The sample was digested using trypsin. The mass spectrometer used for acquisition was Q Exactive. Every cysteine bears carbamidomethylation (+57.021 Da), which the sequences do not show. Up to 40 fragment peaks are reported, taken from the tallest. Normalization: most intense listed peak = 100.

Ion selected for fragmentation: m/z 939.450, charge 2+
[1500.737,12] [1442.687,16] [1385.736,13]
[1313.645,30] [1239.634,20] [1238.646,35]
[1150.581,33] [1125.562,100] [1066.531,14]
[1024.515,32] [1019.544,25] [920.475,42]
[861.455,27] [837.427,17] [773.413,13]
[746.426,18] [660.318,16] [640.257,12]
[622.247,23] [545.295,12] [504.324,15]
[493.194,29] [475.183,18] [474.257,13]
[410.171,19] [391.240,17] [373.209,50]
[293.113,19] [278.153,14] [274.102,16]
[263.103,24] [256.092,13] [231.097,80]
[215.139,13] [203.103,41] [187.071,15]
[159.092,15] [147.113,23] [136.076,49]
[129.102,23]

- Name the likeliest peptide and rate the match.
  TEFDFITYDNQLLMK
ID confidence: 0.99

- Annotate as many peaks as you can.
  y1 at 147.113; y2 at 278.153; y3 at 391.240; y4 at 504.324; y6 at 746.426; y7 at 861.455; y8 at 1024.515; y9 at 1125.562; y10 at 1238.646; y11 at 1385.736; y12 at 1500.737; b2 at 231.097; b4 at 493.194; b5 at 640.257; y1-H2O at 129.102; b4-H2O at 475.183; b5-H2O at 622.247; a2 at 203.103; internal-IT at 215.139; internal-FD at 263.103; internal-FDF at 410.171; Imm-Y at 136.076

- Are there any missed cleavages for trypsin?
  Count: 0.

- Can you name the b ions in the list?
  b2, b4 and b5.